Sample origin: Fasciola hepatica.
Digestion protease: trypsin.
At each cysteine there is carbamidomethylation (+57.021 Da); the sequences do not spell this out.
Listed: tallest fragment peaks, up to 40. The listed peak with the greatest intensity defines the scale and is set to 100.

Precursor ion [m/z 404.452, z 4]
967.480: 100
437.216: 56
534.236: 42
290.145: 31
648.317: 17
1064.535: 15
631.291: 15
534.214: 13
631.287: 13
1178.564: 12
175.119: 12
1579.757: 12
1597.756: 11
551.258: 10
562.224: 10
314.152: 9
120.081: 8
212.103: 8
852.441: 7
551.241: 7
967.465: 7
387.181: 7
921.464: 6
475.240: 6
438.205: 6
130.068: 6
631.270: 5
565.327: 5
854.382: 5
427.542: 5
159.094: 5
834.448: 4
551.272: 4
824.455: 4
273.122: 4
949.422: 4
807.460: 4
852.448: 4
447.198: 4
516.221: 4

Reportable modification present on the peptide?
Negative.

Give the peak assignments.
967.480 → b7
437.216 → y3
534.236 → y4-NH3
290.145 → y2
648.317 → y5
1064.535 → b8
631.287 → y5-NH3
1178.564 → b9
175.119 → y1
551.258 → y4
120.081 → imm F
212.103 → internal PN
475.240 → b7-H2O 2+
565.327 → b4
159.094 → imm W
834.448 → b6-H2O
824.455 → a6
273.122 → y2-NH3
852.448 → b6

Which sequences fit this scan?
- IKHWWTDPNFDR, probability 0.99

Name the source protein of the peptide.
AQP-1 (D915_010436, A0A4E0QUX4), residues 208 to 219.

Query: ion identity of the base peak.
The peak at m/z 967.480 is b7: the first 7 residues (IKHWWTD), charge 1+.

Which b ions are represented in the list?
b4, b6, b7, b8 and b9.

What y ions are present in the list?
y1, y2, y3, y4 and y5.